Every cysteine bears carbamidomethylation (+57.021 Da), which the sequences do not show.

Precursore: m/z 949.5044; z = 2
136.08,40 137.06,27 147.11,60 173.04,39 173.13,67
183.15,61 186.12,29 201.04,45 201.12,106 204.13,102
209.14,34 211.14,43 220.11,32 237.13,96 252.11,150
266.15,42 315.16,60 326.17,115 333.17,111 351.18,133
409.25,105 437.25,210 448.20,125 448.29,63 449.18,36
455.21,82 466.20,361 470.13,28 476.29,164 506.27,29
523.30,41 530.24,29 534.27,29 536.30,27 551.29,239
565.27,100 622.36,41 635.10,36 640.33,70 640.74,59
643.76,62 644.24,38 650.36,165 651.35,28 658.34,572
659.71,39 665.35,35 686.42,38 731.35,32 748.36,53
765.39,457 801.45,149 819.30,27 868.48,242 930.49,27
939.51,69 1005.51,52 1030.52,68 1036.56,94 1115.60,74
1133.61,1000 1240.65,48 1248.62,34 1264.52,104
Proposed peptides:
#1 SIVHNVDPPAPLPLDEGK - 99%
Modified residues: none | Bond coverage: 13 of 17 | Neutral mass: 1896.994 Da
Interpreted peaks: {"y1": 147.11, "a2": 173.13, "PL-CO internal": 183.15, "y2-H2O": 186.12, "b2": 201.12, "y2": 204.13, "VH-CO internal": 209.14, "PL internal": 211.14, "VH internal": 237.13, "HN internal": 252.11, "PPA internal": 266.15, "y3-H2O": 315.16, "PLD internal": 326.17, "y3": 333.17, "VHN internal": 351.18, "a4": 409.25, "b4": 437.25, "y4": 448.20, "PLDE internal": 455.21, "HNVD internal": 466.20, "PPAPL internal": 476.29, "a5": 523.30, "b5-NH3": 534.27, "PLPLD internal": 536.30, "b5": 551.29, "a6": 622.36, "y6-H2O": 640.33, "b6": 650.36, "y6": 658.34, "y13-H2O(2+)": 665.35, "b7-NH3": 748.36, "b7": 765.39, "y8": 868.48, "y9": 939.51, "b10": 1030.52, "y10": 1036.56, "y11-H2O": 1115.60, "y11": 1133.61}

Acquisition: Sample origin: Plasmodium falciparum 3D7. The study characterises Cullin-RING E3 ubiquitin ligases of the malaria parasite Plasmodium falciparum. Cleavage enzyme: trypsin. Precursors were fragmented using HCD; instrument: Q Exactive HF.